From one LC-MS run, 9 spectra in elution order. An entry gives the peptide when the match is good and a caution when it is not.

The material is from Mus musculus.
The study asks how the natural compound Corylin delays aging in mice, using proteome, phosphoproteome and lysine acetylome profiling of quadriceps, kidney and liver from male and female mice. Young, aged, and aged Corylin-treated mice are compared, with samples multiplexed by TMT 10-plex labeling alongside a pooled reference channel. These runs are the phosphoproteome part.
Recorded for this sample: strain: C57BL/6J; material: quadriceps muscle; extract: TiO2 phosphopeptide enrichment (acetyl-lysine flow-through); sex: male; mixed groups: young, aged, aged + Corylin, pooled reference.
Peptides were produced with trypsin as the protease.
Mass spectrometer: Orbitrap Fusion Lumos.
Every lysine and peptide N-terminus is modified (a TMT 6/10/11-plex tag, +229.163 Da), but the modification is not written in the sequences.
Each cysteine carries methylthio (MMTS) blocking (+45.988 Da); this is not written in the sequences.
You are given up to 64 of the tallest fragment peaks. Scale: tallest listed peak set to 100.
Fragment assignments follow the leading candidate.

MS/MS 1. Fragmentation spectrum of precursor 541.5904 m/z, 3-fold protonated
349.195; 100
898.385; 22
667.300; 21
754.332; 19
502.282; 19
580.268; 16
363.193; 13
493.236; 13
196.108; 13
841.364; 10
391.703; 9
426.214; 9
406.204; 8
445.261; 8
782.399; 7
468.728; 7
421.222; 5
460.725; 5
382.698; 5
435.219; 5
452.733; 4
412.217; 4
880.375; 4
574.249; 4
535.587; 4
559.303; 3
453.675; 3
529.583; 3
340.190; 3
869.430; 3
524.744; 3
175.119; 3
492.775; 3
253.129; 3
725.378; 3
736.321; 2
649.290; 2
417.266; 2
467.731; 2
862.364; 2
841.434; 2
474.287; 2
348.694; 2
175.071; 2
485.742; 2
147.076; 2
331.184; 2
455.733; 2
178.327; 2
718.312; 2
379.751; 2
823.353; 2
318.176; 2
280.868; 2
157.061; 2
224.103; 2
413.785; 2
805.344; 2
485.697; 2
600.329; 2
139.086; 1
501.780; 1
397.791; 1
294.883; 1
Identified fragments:
ion	m/z
y_1	175.12
y_4	406.20
y_5	493.24
y_6	580.27
y_7	667.30
y_8	754.33
y_9	841.36
y_10	898.39
b_3	445.26
b_4	502.28
b_5	559.30
b_7	725.38
b_8	782.40
b_9	869.43
y_7-H2O	649.29
y_8-H2O	736.32
y_9-H2O	823.35
y_10-H2O	880.38
a_3	417.27
a_4	474.29
a_9	841.43
p-H2O+++	535.59
internal SS-CO	147.08
internal SS-H2O	157.06
internal SS	175.07
internal GS[Dehydrated]P	224.10
Best candidate: GGTGGS[Dehydrated]PGSSSSSGSSR [0.85]
Backbone bonds with an ion: 11 of 16
Species: Mus musculus

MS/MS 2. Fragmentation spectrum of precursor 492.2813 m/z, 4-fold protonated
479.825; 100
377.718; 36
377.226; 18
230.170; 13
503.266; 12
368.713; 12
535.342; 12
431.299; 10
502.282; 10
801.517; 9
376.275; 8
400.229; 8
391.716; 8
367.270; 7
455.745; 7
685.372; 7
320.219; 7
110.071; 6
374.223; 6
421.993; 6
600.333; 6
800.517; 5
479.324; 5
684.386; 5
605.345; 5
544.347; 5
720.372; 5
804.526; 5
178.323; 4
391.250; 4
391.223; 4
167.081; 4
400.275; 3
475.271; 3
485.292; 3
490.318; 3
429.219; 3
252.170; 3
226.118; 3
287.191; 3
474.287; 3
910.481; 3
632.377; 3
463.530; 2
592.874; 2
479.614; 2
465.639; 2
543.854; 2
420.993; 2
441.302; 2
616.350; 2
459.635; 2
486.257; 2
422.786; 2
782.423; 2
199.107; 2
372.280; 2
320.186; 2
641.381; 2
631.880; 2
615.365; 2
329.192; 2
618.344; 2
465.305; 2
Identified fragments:
ion	m/z
y_1	376.28
y_2++	367.27
y_3++	431.30
y_4++	479.83
y_4+++	320.22
y_5++	543.85
b_1	287.19
b_2	374.22
b_3	503.27
b_4	616.35
y_3-NH3++	422.79
y_5-NH3++	535.34
b_5-H3PO4	685.37
b_6-H3PO4	782.42
b_7-H3PO4	910.48
a_3	475.27
internal PQ	226.12
intact tag	230.17
Best candidate: GSQ[Deamidated]LS[Phospho]PQPQKK [0.55]; GSQLS[Phospho]PQ[Deamidated]PQKK [0.35]
Species: Mus musculus

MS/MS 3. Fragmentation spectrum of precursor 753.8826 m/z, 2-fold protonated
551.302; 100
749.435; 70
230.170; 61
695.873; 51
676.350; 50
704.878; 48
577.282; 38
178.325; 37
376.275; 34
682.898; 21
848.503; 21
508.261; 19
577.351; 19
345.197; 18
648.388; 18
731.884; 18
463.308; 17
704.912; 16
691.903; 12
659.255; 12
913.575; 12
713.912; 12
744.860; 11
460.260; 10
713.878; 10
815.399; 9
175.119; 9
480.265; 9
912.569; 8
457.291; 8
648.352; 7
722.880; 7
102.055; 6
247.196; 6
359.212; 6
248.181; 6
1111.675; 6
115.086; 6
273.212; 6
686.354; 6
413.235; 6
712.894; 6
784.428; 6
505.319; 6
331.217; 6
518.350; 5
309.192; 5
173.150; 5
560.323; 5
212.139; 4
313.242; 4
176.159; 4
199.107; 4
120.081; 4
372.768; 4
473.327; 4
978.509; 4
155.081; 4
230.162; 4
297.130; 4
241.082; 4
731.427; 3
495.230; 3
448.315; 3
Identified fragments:
ion	m/z
y_1	376.28
y_2	463.31
y_3	577.35
y_4	648.39
y_5	749.44
y_6	848.50
b_1	345.20
b_2	508.26
y_3-NH3	560.32
y_5-H2O	731.43
a_2	480.27
intact tag	230.17
Best candidate: DYCVTANSK with an M+2 precursor [0.99]
Backbone bonds with an ion: 8 of 8
Species: Mus musculus

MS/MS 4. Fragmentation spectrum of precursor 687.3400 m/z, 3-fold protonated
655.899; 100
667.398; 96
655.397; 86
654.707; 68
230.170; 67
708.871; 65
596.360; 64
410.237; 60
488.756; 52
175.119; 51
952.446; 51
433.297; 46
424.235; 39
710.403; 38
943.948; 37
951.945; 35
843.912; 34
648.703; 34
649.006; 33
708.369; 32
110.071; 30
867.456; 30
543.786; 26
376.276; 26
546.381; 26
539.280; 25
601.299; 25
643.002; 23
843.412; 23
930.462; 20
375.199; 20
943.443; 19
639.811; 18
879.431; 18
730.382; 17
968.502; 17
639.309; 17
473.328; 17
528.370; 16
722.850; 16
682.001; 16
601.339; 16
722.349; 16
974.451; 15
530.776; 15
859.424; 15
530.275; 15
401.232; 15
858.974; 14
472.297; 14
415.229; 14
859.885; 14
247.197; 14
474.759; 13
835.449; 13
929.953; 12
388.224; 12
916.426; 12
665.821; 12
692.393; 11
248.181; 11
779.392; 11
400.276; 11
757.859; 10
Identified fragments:
ion	m/z
y_1	175.12
y_3	375.20
y_8	930.46
y_9++	543.79
y_10++	601.30
y_11++	665.82
b_2	472.30
b_3	601.34
b_4	730.38
b_5	859.42
b_6	974.45
b_10++	722.35
b_12++	843.41
b_14++	943.44
intact tag	230.17
b_10++ isotope	722.85
b_12++ isotope	843.91
b_14++ isotope	943.95
Best candidate: LEEEEDRGQQLQ[Deamidated]AER [0.70]; LEEEEDRGQQ[Deamidated]LQAER [0.15]; LEEEEDRGQ[Deamidated]QLQAER [0.10]
Too few site-determining ions to place the modification firmly.
Species: Mus musculus

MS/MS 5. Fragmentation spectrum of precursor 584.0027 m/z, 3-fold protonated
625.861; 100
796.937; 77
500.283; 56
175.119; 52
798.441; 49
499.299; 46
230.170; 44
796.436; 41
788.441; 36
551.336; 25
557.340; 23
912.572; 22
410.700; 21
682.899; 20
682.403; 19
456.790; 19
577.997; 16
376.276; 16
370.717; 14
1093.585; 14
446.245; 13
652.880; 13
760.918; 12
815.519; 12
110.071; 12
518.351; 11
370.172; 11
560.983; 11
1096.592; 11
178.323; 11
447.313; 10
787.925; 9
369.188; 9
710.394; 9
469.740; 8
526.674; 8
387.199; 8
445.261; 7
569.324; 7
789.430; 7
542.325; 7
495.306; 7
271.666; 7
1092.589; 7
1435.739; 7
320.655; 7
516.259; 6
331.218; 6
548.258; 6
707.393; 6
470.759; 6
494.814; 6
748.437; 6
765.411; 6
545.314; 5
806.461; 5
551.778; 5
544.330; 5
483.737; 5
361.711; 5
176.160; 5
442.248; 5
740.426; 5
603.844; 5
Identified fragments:
ion	m/z
y_1	175.12
y_3	387.20
y_4	500.28
y_8++	603.84
y_10++	710.39
b_1	331.22
b_2	445.26
b_3	544.33
b_5++	494.81
b_7++	625.86
b_8++	682.40
b_10++	788.44
y_3-H2O	369.19
y_3-NH3	370.17
p-H2O+++	578.00
internal SKFD	707.39
intact tag	230.17
b_8++ isotope	682.90
Best candidate: TNVSKFDLPN[Deamidated]R [0.98]
Backbone bonds with an ion: 7 of 10
Species: Mus musculus

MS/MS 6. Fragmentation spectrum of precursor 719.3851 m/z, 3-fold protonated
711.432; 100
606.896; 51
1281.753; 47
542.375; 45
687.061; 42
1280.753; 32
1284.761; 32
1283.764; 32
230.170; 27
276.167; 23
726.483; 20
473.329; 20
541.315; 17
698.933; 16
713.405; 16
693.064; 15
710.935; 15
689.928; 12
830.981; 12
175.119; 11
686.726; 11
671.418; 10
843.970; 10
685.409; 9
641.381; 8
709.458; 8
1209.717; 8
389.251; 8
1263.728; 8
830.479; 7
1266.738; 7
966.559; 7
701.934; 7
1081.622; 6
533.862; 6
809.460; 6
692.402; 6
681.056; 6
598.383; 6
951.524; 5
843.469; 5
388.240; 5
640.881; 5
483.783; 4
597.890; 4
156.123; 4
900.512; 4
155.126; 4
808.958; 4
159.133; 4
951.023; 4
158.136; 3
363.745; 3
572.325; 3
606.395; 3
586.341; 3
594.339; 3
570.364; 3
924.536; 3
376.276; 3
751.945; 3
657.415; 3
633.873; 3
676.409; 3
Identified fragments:
ion	m/z
y_1	175.12
y_2	276.17
y_3	389.25
b_2	388.24
b_4	572.33
b_5	685.41
b_7++	570.36
b_11++	808.96
a_5	657.42
intact tag	230.17
b_11++ isotope	809.46
Best candidate: SAPSIPKENFSCLTR with an M+2 precursor [0.55]; SAPSIPKEN[Deamidated]FSCLTR with an M+1 precursor [0.30]
A deamidated peptide is hard to tell from a heavier isotope of the unmodified one.
Species: Mus musculus

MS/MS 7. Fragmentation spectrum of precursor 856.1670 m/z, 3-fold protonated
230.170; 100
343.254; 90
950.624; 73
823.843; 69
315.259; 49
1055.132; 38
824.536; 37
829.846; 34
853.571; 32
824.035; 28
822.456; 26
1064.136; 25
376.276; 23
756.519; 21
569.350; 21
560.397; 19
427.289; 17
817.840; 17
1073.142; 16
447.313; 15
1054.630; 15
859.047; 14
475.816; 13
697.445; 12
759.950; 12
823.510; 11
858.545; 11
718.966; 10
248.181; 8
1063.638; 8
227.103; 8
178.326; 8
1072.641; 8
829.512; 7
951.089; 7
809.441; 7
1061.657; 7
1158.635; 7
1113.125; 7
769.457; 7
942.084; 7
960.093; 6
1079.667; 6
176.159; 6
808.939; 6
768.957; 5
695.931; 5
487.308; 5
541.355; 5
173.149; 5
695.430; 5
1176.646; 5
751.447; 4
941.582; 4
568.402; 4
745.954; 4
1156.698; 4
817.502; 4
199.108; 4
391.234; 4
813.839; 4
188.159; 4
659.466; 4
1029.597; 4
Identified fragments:
ion	m/z
y_1	376.28
y_2	447.31
y_3	560.40
y_4	659.47
y_5	756.52
y_6	853.57
y_6++	427.29
y_7	950.62
y_7++	475.82
y_8	1079.67
y_9++	718.97
y_11++	824.04
b_1	343.25
b_3	569.35
b_10++	808.94
y_8-H2O	1061.66
y_12-H3PO4++	858.55
y_16-H3PO4++	1063.64
b_6-H3PO4	822.46
b_9-H3PO4++	695.43
b_10-H3PO4++	759.95
a_1	315.26
a_3	541.36
p-H3PO4+++	823.51
internal PE-CO	199.11
internal PE	227.10
internal PPPV	391.23
internal KE	487.31
internal PIK	568.40
internal PIKE	697.45
intact tag	230.17
b_9-H3PO4++ isotope	695.93
b_10++ isotope	809.44
y_11++ isotope	824.54
y_12-H3PO4++ isotope	859.05
Best candidate: IPEPSS[Phospho]PIKEPPPVLAK [0.95]
Backbone bonds with an ion: 12 of 16
Species: Mus musculus

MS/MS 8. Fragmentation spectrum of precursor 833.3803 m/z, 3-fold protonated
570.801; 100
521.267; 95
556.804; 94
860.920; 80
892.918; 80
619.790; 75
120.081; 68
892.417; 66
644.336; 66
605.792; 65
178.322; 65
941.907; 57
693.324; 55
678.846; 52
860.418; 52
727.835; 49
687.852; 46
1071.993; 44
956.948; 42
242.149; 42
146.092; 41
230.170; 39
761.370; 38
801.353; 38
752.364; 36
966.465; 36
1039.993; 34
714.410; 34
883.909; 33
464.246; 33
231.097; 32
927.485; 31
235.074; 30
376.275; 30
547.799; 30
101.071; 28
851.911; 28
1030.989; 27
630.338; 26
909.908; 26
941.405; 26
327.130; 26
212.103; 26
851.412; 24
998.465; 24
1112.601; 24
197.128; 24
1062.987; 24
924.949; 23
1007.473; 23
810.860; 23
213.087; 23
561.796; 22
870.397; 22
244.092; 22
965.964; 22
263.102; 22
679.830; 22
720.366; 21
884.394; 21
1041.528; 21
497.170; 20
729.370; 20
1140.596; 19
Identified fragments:
ion	m/z
b_5	714.41
b_10++	619.79
b_11++	693.32
b_15++	941.41
y_2-H2O	242.15
b_8-H3PO4	927.49
b_8-H3PO4++	464.25
b_9-H3PO4	1041.53
b_9-H3PO4++	521.27
b_10-H3PO4	1140.60
b_10-H3PO4++	570.80
b_11-H3PO4++	644.34
b_12-H3PO4++	687.85
b_12-H2O++	727.84
b_13-H3PO4++	761.37
b_13-H2O++	801.35
b_15-H3PO4++	892.42
internal SM[Oxidation]FD	497.17
imm(Q)	101.07
imm(F)	120.08
intact tag	230.17
b_15-H3PO4++ isotope	892.92
b_15++ isotope	941.91
Best candidate: RAGAEGS[Phospho]SNVFSM[Oxidation]FDQTQIQ [0.50]; RAGAEGSS[Phospho]NVFSM[Oxidation]FDQTQIQ [0.40]
Too few site-determining ions to place the modification firmly.
Species: Mus musculus

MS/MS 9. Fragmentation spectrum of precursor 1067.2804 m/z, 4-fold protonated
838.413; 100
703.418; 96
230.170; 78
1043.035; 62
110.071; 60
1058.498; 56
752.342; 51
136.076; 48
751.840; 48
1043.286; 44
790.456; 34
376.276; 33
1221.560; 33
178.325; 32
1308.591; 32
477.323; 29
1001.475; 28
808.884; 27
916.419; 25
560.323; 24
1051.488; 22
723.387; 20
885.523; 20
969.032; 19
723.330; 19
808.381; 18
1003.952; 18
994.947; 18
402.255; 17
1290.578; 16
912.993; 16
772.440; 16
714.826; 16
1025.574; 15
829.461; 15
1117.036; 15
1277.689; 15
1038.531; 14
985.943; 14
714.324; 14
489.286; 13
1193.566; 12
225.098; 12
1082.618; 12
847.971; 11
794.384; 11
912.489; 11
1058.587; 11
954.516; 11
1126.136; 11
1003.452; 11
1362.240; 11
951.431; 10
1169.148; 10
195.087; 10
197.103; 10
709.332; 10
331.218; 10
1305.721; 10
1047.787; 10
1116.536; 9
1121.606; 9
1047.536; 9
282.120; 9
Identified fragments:
ion	m/z
y_1	376.28
y_2	477.32
y_4	703.42
y_5	790.46
b_1	331.22
b_2	402.26
b_3	489.29
b_4	560.32
b_5	723.39
b_6	838.41
b_7	1001.48
b_8	1058.50
b_9	1221.56
b_10	1308.59
b_11++	723.33
b_12++	751.84
b_13++	808.38
b_15++	916.42
b_17++	1003.45
b_19++	1116.54
y_5-H2O	772.44
y_6-H2O	885.52
b_10-H2O	1290.58
b_11-H2O++	714.32
a_9	1193.57
internal HG	195.09
internal SH-CO	197.10
internal SH	225.10
internal SHG	282.12
imm(H)	110.07
imm(Y)	136.08
intact tag	230.17
b_11-H2O++ isotope	714.83
b_12++ isotope	752.34
b_13++ isotope	808.88
b_17++ isotope	1003.95
b_19++ isotope	1117.04
Best candidate: TASAYDYGYSHGLTDSSLLLEDY[Phospho]SSKLSPQ[Deamidated]TK [0.90]
Backbone bonds with an ion: 20 of 31
Species: Mus musculus